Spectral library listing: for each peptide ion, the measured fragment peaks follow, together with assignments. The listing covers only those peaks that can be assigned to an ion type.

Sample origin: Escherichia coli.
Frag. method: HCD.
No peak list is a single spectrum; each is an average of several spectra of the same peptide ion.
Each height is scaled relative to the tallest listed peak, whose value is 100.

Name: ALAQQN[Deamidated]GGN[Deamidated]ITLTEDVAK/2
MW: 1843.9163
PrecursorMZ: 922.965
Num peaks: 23
129.1023 55 y1-H2O
147.1126 38 y1
157.1333 51 a2
185.1283 86 b2
201.1231 42 y2-NH3
218.1497 30 y2
256.1658 33 b3
384.2228 31 b4
432.2454 28 y4
561.2888 26 y5
662.3359 57 y6
775.4204 35 y7
786.3851 37 y15-H2O 2+
876.4668 93 y8
887.4449 25 y17 2+
913.9524 28 p-H2O 2+
914.4515 46 p-NH3 2+
989.5529 41 y9
1161.6003 30 y11
1218.6206 51 y12
1333.6517 100 y13
1444.6833 51 y14-NH3
1461.7072 24 y14
Est. probability: 99%

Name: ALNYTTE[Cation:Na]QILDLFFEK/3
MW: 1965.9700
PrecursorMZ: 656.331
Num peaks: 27
136.0767 19 imm. Y
147.1139 22 y1
157.1348 100 a2
185.1299 34 b2
228.1357 6 LN internal
250.1204 23 NY-CO internal
258.1464 15 y2-H2O
276.1562 14 y2
278.1161 9 NY internal
299.1742 11 b3
376.1908 7 DLF internal
423.2271 23 y3
570.2965 15 y4
683.3842 25 y5
702.8606 8 y11 2+
753.3777 21 y12 2+
798.4106 27 y6
815.3585 12 b7
834.9161 19 y13 2+
883.4272 12 y14-NH3 2+
891.9378 45 y14 2+
911.4936 20 y7
943.4191 24 b8
1028.5117 13 a9
1056.5065 9 b9
1404.7103 8 y11
1505.7614 8 y12
Est. probability: 99%